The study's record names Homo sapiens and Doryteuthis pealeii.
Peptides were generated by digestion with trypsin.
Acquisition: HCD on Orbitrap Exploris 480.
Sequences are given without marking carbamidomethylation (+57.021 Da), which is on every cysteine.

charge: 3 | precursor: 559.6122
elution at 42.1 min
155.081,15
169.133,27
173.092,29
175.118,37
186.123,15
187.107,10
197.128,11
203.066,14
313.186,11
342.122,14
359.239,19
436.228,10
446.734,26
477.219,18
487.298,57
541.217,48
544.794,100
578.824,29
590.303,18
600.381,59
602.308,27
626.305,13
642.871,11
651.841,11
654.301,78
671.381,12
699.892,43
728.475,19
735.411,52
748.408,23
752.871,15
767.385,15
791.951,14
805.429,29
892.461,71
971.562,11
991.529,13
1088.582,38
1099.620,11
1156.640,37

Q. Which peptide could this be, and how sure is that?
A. ATSDVDPVSGPSKGGFR - confident, 99%

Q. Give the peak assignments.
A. 544.79 y11 2+; 892.46 y9; 1088.58 y11; 175.12 y1; 805.43 y8; 173.09 b2; 602.31 y12 2+; 446.73 y9 2+; 748.41 y7; 752.87 y15 2+; 155.08 b2-H2O; 991.53 y10; 651.84 y13 2+; 313.19 internal PSK; 436.23 y4

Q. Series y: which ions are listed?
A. y1, y4, y7, y8, y9, y10, y11, y12, y13 and y15.

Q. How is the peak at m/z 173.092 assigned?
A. It is b2 at m/z 173.092: the first 2 residues (AT), charge 1+.